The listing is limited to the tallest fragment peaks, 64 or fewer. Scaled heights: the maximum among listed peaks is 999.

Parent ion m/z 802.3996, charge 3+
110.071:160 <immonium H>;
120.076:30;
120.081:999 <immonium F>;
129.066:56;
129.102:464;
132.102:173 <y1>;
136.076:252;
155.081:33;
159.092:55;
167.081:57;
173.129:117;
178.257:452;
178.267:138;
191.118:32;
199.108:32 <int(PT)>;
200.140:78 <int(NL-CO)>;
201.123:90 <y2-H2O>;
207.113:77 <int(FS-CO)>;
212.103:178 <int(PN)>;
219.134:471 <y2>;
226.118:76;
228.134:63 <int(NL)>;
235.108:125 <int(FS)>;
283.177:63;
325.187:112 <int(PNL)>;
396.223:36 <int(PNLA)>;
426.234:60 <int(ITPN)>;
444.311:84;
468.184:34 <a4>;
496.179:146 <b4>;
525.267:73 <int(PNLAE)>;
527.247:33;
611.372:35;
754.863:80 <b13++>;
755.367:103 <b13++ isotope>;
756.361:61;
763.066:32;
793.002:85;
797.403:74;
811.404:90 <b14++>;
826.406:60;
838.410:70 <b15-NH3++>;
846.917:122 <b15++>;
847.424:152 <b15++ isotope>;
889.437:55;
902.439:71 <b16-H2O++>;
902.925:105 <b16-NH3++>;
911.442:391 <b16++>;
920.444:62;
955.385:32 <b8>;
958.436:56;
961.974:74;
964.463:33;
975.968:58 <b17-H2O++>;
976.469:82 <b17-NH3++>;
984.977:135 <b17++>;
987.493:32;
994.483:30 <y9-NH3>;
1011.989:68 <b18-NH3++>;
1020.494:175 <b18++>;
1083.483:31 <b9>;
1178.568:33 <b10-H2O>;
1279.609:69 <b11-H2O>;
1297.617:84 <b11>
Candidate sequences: {"DQDHPTFNKITPNLAEFAFSL": 0.99}
Elemental formula: C110H161N27O34
Error: +2.9 ppm
Bonds covered: 12 of 20
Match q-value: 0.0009
Protein match: Alpha-1-antitrypsin (SERPINA1, P01009)
Protein positions: 41-61
Precursor neutral mass: 2404.177 Da
Stretches of unproven order: D1-H4, P5-N8, I10-T11, P12-N13

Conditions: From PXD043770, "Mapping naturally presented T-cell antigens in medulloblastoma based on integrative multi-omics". The sample is from Homo sapiens. Sample conditions: material: brain tumor tissue; clinical group: medulloblastoma; extract: HLA class II immunoprecipitation (Tü39 and L243). These are peptides measured without any protease digest. Instrument: Orbitrap Fusion Lumos; fragmentation: HCD.